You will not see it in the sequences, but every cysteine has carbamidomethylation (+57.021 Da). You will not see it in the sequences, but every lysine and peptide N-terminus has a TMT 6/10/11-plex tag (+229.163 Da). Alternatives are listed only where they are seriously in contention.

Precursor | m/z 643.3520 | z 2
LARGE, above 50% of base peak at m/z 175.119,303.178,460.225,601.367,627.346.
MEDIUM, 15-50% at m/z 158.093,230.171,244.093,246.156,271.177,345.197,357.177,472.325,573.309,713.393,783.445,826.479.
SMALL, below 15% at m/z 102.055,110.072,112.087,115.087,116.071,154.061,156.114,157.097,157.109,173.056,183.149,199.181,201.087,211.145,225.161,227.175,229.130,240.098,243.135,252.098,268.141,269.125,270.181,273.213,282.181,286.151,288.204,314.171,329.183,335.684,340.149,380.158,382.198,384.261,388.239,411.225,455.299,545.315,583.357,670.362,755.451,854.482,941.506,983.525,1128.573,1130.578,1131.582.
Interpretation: DDLPLAEQR (confidence 0.99)
PTMs: only the fixed ones
Chemical formula: C52[13C]4H93N14[15N]O19
Calculated mass: 1284.6877 Da
Precursor error: +1.4 ppm
Cleavages seen: 8 of 8
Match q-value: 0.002
Protein match: Sarcoplasmic/endoplasmic reticulum calcium ATPase 1 (Atp2a1, Q8R429)
Position in protein: 659-667
Taxon: Mus musculus
Neutral mass: 1284.689 Da
Order not shown by the fragments: none
Fragment ions:
175.119 → y_1
303.178 → y_2
713.393 → y_6
826.479 → y_7
941.506 → y_8
345.197 → b_1
460.225 → b_2
573.309 → b_3
670.362 → b_4
783.445 → b_5
854.482 → b_6
983.525 → b_7
157.109 → y_1-H2O
158.093 → y_1-NH3
286.151 → y_2-NH3
545.315 → a_3
755.451 → a_5
183.149 → int(LP-CO)
201.087 → int(AE)
211.145 → int(LP)
282.181 → int(PLA)
314.171 → int(LAE)
411.225 → int(PLAE)
102.055 → immonium E
112.087 → immonium R-NH3
230.171 → tag ion

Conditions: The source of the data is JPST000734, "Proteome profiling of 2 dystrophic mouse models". The analysed material came from Mus musculus. Recorded for this sample: strain: C57BL/6 background; material: tibialis anterior muscle; health: mixed: healthy and Duchenne muscular dystrophy models; time: 80 weeks of age; multiplexed genotypes: wild type, mdx, mdx52 (3 mice each); fraction: IEF fraction 09. Proteins were cut into peptides with trypsin. Setup: Q Exactive, HCD.